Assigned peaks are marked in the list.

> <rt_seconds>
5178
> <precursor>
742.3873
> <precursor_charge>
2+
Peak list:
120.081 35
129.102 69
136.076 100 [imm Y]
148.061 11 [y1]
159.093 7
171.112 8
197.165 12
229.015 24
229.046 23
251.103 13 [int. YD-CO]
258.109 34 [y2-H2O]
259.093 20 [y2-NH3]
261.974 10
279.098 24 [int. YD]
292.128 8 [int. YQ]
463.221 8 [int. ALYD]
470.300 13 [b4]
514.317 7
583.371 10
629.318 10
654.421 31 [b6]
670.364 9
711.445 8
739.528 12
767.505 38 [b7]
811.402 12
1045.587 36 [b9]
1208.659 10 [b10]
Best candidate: KELVLALYDYQE
Certainty: 0.99
Mods: none | Molecular formula: C69H106N14O22 | Precursor error: -0.4 ppm | Matched intensity: 58% | Cleavages seen: 6 of 11 | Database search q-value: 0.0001 | Protein match: Spectrin alpha chain, non-erythrocytic 1 (SPTAN1, Q13813) | Protein positions: 969-980 | Neutral mass: 1482.760 Da

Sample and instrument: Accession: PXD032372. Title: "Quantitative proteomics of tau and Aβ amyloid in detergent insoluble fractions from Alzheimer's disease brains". Sample source (organism): Homo sapiens. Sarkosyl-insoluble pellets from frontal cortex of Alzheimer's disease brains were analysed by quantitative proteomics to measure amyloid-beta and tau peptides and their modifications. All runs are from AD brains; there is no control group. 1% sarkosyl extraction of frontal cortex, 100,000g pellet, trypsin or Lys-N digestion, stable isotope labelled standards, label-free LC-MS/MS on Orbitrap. Sample details: material: frontal cortex; clinical group: Alzheimer's disease. Protease for the digest: Lys-N. Setup: Orbitrap Eclipse, HCD.